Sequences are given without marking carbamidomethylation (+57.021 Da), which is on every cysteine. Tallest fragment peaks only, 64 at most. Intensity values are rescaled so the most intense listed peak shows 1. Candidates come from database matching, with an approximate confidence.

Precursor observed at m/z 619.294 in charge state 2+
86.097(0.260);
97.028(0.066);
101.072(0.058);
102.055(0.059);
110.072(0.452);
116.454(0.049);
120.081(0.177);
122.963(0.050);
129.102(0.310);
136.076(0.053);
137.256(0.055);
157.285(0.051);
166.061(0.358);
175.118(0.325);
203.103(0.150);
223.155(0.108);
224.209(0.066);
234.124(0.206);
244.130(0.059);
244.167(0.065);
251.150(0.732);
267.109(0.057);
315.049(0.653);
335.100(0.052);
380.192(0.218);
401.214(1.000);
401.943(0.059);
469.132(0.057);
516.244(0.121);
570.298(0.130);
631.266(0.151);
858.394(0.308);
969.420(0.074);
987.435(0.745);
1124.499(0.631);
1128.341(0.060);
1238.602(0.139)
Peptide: IHENIDDPER (confidence 99%)
Modified residues: none
Formula: C51H80N16O20
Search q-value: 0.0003
Precursor neutral mass: 1236.573 Da
Marked peaks:
m/z 175.118: y1
m/z 401.214: y3
m/z 516.244: y4
m/z 631.266: y5
m/z 858.394: y7
m/z 987.435: y8
m/z 1124.499: y9
m/z 251.150: b2
m/z 380.192: b3
m/z 969.420: y8-H2O
m/z 223.155: a2
m/z 267.109: internal HE
m/z 86.097: imm. L/I
m/z 102.055: imm. E
m/z 110.072: imm. H

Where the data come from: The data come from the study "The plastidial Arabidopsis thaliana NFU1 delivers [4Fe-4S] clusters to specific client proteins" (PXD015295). Material from Arabidopsis thaliana was analysed. Recorded for this sample: material: seedlings; time: 14 days; extract: anti-GFP co-immunoprecipitate. Protein cleavage by trypsin. The spectra were recorded on Q Exactive. Processing: isotope clusters collapsed and converted to charge 1; other peaks left as measured.